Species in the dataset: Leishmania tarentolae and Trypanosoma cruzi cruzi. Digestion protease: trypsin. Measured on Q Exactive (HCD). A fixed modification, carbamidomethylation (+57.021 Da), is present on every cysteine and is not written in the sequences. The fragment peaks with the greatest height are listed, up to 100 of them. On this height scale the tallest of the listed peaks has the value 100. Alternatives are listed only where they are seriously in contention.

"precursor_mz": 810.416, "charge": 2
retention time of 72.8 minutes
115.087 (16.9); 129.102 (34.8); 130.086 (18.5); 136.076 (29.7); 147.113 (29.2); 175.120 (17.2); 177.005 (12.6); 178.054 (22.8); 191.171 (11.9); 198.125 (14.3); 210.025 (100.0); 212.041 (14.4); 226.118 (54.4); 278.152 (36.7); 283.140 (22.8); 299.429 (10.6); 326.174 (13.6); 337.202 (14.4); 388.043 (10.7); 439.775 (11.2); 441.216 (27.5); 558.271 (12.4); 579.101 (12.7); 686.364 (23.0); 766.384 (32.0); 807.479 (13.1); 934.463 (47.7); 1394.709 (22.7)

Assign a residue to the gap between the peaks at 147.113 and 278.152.
They sit 131.039 apart, and that matches methionine (M) (residue mass 131.040).

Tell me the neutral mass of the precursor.
With 1.00728 as the proton mass, (m/z − 1.00728) × 2 = 1618.817 Da.

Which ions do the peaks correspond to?
147.113  y1 +K
278.152  y2 +M
441.216  y3 +Y
766.384  y6 +PEV
934.463  y8 +PA
1394.709  y12
226.118  b2 +PQ
283.140  b3 +G
558.271  b5 +FQ
686.364  b6 +K
129.102  y1-H2O
130.086  y1-NH3
198.125  a2
136.076  Y immonium

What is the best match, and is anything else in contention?
PQGFQKPAPEVYMK
Estimated confidence: confident